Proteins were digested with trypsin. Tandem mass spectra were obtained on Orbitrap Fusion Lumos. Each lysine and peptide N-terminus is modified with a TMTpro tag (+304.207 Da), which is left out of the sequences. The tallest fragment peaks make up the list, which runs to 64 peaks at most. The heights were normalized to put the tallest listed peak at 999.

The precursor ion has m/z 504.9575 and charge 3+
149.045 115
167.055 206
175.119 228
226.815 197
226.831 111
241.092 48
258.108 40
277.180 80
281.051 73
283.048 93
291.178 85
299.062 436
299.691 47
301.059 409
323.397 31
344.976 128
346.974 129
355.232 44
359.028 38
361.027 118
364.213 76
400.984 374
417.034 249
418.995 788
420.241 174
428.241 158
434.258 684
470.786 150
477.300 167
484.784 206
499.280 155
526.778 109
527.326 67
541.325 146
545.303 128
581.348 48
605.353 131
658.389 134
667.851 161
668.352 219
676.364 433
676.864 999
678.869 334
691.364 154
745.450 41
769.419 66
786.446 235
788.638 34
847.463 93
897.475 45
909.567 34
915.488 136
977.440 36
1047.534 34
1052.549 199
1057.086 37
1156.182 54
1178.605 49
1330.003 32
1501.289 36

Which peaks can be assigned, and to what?
m/z 175.119: y1
m/z 291.178: b2-NH3 2+
m/z 299.691: b2 2+
m/z 355.232: int. QLL
m/z 364.213: b3 2+
m/z 428.241: b4 2+
m/z 484.784: b5 2+
m/z 499.280: parent-NH3 3+
m/z 526.778: y8 2+
m/z 541.325: b6 2+
m/z 545.303: y4
m/z 581.348: b2-NH3
m/z 605.353: b7 2+
m/z 658.389: y5
m/z 769.419: y6-NH3
m/z 786.446: y6
m/z 897.475: y7-H2O
m/z 915.488: y7
m/z 1052.549: y8

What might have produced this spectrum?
{"RHEQLLQER": "99%"}